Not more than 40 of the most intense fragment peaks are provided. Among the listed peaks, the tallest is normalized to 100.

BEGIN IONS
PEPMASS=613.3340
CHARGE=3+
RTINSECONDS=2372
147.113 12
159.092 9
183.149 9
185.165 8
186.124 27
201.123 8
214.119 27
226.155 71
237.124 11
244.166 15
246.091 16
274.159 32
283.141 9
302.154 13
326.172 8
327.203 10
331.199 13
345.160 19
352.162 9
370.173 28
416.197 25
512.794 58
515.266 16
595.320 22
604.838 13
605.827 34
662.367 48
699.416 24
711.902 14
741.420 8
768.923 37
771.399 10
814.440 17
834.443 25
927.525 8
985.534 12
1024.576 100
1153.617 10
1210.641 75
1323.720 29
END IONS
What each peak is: 147.113 [y1+ +K] | 699.416 [y6+] | 814.440 [y7+ +D] | 927.525 [y8+ +I] | 1024.576 [y9+ +P] | 512.794 [y9++] | 1153.617 [y10+ +E] | 1210.641 [y11+ +G] | 605.827 [y11++] | 1323.720 [y12+ +I] | 662.367 [y12++] | 711.902 [y13++ +V] | 768.923 [y14++ +N] | 834.443 [y15++ +M] | 302.154 [b2+ +(cam)-IM] | 416.197 [b3+ +N] | 515.266 [b4+ +V] | 274.159 [a2+] | 186.124 [internal NV-CO] | 214.119 [internal NV] | 246.091 [internal MN] | 326.172 [internal PID] | 327.203 [internal NVI] | 345.160 [internal MNV]
Rank 1: (cam)-IMNVIGEPIDERGPIK (prob. 0.70); or IM(cam)NVIGEPIDERGPIK (prob. 0.10); or other (prob. 0.20)
The fragments leave the site open.

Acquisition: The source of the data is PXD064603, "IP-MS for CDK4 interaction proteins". organism=Homo sapiens. Sample details: strain: HEK-293T; material: cells; genotype: Flag-CDK4 overexpression; treatment: anti-Flag immunoprecipitation; time: 48 h after transfection; extract: Flag M2-agarose pull-down, SDS-PAGE. The sample was digested using trypsin. Run on Orbitrap Fusion Lumos, fragmented with HCD.